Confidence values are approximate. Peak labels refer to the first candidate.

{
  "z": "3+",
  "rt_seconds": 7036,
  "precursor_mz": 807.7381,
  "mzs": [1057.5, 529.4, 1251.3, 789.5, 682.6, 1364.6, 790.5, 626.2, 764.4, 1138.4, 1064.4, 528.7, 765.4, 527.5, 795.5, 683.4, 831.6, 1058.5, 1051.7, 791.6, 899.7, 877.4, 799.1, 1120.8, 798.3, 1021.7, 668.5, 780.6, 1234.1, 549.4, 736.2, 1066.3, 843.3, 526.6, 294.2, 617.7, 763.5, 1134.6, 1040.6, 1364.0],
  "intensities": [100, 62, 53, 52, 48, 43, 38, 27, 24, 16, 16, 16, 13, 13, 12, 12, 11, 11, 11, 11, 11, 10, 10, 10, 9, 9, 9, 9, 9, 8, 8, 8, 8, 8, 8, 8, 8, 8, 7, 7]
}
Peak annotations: [(294.2, "y2 +IR(+6)"), (668.5, "y5 +LNF"), (831.6, "y6 +Y"), (1057.5, "y8 +PE"), (529.4, "y8 2+"), (1138.4, "b9"), (1251.3, "b10 +L"), (626.2, "b10 2+"), (1364.6, "b11 +I"), (682.6, "b11 2+"), (877.4, "b14 2+ +PEY"), (1064.4, "b17 2+ +LNF"), (1040.6, "y8-NH3"), (1058.5, "y8 isotope")]
Best candidate: VFIMDNC(cam)EELIPEYLNFIR(+6)
Posterior probability: 0.90
Runners-up: none close
Modified residues: carbamidomethylation on C7 and a heavy SILAC label on R19
Elemental formula: C104[13C]6H167N25O32S2
Calculated monoisotopic mass: 2420.1852 Da
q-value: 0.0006
Protein: Heat shock protein HSP 90-alpha (Hsp90aa1, P07901)
Residues: 369-387
Species: Mus musculus
Order not shown by the fragments: V1-E9, P12-E13, L15-F17, I18-R19

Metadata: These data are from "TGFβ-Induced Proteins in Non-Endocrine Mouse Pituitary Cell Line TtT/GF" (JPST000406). The sample analysed here came from Mus musculus. TtT/GF cells SILAC-labelled (light Arg/Lys vs 13C6 Arg/Lys); vehicle (light) mixed with TGFβ or SB431542 (heavy) samples; proteins fractionated into about 24 fractions; LC-MS/MS on LTQ Orbitrap. The digesting enzyme was trypsin. Tandem mass spectra were obtained on LTQ Orbitrap. Fragment tolerance: 0.5 m/z.